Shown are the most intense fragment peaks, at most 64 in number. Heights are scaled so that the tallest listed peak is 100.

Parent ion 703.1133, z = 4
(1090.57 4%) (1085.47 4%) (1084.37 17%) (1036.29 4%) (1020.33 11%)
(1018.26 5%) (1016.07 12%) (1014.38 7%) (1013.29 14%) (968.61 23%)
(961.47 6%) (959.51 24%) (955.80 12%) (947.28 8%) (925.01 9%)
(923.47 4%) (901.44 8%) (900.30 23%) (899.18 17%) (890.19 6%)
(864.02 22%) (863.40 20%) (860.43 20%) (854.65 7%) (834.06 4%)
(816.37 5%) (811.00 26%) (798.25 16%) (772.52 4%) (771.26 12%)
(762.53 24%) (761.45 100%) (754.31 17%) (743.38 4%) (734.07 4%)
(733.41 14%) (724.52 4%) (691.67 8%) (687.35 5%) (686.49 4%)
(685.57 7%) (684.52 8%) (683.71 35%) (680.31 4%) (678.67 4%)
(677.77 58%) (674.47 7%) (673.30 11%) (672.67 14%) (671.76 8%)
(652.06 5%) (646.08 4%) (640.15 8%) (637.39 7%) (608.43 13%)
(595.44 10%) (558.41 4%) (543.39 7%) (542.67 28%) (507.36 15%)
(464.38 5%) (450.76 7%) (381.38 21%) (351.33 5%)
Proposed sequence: VDVDENVEIAMEYLVESLPTVIGFK (0.99)
Modifications: none | Calculated monoisotopic mass: 2808.4143 Da | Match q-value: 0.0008 | Order not shown by the fragments: V1-V7, P19-V21, I22-K25
Peak labels:
(1090.57 4%) [y10] (1085.47 4%) [b10 13C] (1084.37 17%) [b10] (1036.29 4%) [?] (1020.33 11%) [y18^2]
(1018.26 5%) [?] (1016.07 12%) [b18-H2O^2] (1014.38 7%) [b9 13C] (1013.29 14%) [b9] (968.61 23%) [b17^2]
(961.47 6%) [y9] (959.51 24%) [b17-H2O^2] (955.80 12%) [y17^2] (947.28 8%) [?] (925.01 9%) [b16^2]
(923.47 4%) [?] (901.44 8%) [b8 13C] (900.30 23%) [b8] (899.18 17%) [y16^2] (890.19 6%) [?]
(864.02 22%) [?] (863.40 20%) [y15^2] (860.43 20%) [b15^2] (854.65 7%) [?] (834.06 4%) [?]
(816.37 5%) [?] (811.00 26%) [b14^2] (798.25 16%) [y14^2] (772.52 4%) [?] (771.26 12%) [b7]
(762.53 24%) [y7 13C] (761.45 100%) [y7] (754.31 17%) [b13^2 or b7-NH3] (743.38 4%) [?] (734.07 4%) [?]
(733.41 14%) [y13^2] (724.52 4%) [?] (691.67 8%) [?] (687.35 5%) [?] (686.49 4%) [?]
(685.57 7%) [?] (684.52 8%) [?] (683.71 35%) [?] (680.31 4%) [?] (678.67 4%) [?]
(677.77 58%) [?] (674.47 7%) [?] (673.30 11%) [?] (672.67 14%) [b12^2] (671.76 8%) [?]
(652.06 5%) [y12^2] (646.08 4%) [?] (640.15 8%) [?] (637.39 7%) [?] (608.43 13%) [?]
(595.44 10%) [y11^2] (558.41 4%) [?] (543.39 7%) [?] (542.67 28%) [?] (507.36 15%) [?]
(464.38 5%) [y4] (450.76 7%) [?] (381.38 21%) [y7^2] (351.33 5%) [?]

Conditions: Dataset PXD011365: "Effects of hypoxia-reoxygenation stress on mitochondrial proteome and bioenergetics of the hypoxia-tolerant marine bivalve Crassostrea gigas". In terms of species, the sample is from Magallana gigas. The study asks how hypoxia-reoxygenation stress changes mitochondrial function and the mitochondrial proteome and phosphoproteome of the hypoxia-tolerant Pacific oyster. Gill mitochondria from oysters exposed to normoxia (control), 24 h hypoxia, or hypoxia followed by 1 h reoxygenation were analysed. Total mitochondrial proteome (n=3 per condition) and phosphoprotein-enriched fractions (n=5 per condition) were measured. Sample conditions: material: gill mitochondria. The proteins were cleaved with trypsin. The spectra were recorded with CID fragmentation. Fragments were measured at unit resolution, so match them within 0.5 m/z.